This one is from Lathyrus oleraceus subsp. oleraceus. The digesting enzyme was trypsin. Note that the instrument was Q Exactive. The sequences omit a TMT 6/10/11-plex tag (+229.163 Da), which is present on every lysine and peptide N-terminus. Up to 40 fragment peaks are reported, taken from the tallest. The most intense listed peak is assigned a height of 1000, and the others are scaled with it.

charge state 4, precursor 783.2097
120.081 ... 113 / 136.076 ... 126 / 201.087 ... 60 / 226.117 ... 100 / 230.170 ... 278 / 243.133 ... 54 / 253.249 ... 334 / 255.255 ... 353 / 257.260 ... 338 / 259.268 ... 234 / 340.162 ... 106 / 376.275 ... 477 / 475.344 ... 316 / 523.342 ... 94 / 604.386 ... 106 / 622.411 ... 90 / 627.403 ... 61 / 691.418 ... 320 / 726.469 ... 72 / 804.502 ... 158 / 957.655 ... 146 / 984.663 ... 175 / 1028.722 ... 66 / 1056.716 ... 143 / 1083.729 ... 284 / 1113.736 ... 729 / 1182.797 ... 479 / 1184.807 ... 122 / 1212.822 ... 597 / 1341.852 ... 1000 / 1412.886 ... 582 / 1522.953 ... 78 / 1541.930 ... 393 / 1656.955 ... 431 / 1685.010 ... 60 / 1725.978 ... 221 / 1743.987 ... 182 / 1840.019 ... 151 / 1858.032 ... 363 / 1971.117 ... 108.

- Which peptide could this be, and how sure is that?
  * KILGSVGVEAEDSNIELLLSEVK, 99%

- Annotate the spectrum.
  m/z 201.087: int(EA)
m/z 230.170: whole tag
m/z 243.133: int(IE)
m/z 376.275: y1
m/z 475.344: y2
m/z 604.386: y3
m/z 691.418: y4
m/z 804.502: y5
m/z 957.655: b5
m/z 1028.722: a6
m/z 1056.716: b6
m/z 1113.736: b7
m/z 1341.852: b9
m/z 1412.886: b10
m/z 1541.930: b11
m/z 1656.955: b12
m/z 1725.978: b13-H2O
m/z 1743.987: b13
m/z 1840.019: b14-H2O
m/z 1858.032: b14
m/z 1971.117: b15

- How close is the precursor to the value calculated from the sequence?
  Expected m/z 783.2111; deviation -1.8 ppm.